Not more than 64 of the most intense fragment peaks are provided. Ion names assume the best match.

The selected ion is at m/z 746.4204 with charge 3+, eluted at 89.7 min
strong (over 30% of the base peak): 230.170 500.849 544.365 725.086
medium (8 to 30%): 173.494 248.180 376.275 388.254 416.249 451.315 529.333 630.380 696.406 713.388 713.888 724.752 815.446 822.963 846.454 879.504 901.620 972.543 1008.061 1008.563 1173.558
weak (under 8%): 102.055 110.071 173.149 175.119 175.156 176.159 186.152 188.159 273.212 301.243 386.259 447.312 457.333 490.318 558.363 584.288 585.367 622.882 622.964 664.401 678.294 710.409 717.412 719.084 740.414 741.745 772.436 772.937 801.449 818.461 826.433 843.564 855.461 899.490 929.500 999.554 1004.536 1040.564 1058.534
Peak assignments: y1+ +K(tmt) (376.275) | y2+ +A (447.312) | y3+ +P (544.365) | y4+ +K(tmt) (901.620) | y4++ (451.315) | y5++ +V (500.849) | y6++ +D (558.363) | y7++ +E (622.882) | y8++ +M(ox) (696.406) | b1+ +(tmt)-W (416.249) | b2+ +L (529.333) | b3+ +T (630.380) | b4+ +S (717.412) | b5+ +E (846.454) | y8-CH4SO++ (664.401) | b7-CH4SO+ (1058.534) | b8-CH4SO+ (1173.558) | a1+ (388.254) | a5+ (818.461) | precursor-CH4SO+++ (725.086) | precursor-H2O+++ (740.414) | imm. E (102.055) | intact tag (230.170)
Matches:
1) (tmt)-WLTSEM(ox)EDVK(tmt)PAK(tmt) - 99%
Mods: a TMT 6/10/11-plex tag on the N-terminus, oxidation on M6, a TMT 6/10/11-plex tag on K10 and a TMT 6/10/11-plex tag on K13
Chemical formula: C92[13C]12H168N19[15N]3O29S
Calculated mass: 2236.2382 Da
Precursor error: +0.5 ppm
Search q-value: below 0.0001
Order taken from the database: none

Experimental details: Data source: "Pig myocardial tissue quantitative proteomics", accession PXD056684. Species: Sus scrofa domesticus. Protease used: trypsin. Fragmentation was carried out by HCD, with Orbitrap Fusion as the instrument.